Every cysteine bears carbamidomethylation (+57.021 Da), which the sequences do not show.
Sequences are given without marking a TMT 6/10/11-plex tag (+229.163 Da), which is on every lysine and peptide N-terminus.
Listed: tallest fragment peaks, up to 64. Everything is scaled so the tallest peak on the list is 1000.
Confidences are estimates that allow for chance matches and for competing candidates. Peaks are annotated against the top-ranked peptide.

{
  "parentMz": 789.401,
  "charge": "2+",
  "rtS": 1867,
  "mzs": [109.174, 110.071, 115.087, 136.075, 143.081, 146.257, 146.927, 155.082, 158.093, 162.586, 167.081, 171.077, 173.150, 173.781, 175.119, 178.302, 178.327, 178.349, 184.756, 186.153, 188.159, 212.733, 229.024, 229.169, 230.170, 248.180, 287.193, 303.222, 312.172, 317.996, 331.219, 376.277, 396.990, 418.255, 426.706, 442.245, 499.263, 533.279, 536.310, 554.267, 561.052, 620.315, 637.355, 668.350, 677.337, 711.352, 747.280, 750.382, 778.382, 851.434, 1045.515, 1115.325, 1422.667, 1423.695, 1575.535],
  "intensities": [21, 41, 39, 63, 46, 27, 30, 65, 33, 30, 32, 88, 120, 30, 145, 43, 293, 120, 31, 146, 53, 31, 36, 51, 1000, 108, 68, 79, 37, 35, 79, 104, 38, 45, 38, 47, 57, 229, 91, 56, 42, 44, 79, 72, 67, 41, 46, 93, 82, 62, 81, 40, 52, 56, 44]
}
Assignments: y1+ 376.28; y2+ 536.31; y3+ 637.36; y7+ 1045.52; b1+ 331.22; b2+ 418.26; b3+ 533.28; b4+ 620.32; b5+ 677.34; b6+ 778.38; a1+ 303.22; a6+ 750.38; imm(Y) 136.08; tag ion 230.17
Sequence: TSDSGTYTCK (firm)
Elemental formula: C60[13C]8H110N14[15N]2O24S | Monoisotopic mass: 1576.7809 Da | Explained intensity: 46% | Bonds covered: 9 of 9 | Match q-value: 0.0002 | Neutral mass: 1576.787 Da

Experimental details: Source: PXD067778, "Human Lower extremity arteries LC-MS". Species: Homo sapiens. Experimental condition: material: lower extremity artery. For digestion, trypsin was used. The instrument was TripleTOF 5600, and the fragmentation method was HCD.